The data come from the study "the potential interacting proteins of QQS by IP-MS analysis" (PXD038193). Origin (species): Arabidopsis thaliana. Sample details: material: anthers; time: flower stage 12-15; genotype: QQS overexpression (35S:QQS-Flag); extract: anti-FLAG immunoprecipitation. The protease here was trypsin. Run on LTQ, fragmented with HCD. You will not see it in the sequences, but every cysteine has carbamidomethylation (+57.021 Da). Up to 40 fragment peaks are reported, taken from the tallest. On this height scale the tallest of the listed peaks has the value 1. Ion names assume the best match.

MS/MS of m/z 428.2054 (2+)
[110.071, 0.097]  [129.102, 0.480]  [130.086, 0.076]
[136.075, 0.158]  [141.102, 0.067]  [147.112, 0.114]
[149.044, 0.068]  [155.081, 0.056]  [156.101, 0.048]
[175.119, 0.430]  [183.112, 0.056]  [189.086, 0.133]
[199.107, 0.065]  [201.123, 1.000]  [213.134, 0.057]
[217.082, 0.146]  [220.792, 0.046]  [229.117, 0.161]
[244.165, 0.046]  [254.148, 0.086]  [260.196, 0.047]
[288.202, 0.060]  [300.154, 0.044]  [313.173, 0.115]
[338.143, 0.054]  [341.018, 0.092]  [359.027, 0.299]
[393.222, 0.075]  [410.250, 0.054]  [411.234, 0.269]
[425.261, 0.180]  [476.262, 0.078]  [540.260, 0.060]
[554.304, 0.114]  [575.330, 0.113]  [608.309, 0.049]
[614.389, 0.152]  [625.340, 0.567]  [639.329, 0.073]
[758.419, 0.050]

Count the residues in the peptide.
The peptide is 7 residues long.

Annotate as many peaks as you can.
- y1, 175.119
- a2, 189.086
- b2, 217.082
- y3, 393.222
- y4-CH4SO, 476.262
- y4, 540.260
- y5-CH4SO, 575.330
- y5, 639.329

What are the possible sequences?
SEVM[Oxidation]AFR
P(correct): 0.95

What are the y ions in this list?
y1, y3, y4 and y5.

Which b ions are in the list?
b2.

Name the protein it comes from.
UDP-glucose:glycoprotein glucosyltransferase (UGGT, Q0WL80), residues 309 to 315 (not unique: other genes encoding it, 5).

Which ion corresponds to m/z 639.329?
m/z 639.329 is labelled y5, which refers to the last 5 residues (VMAFR), charge 1+.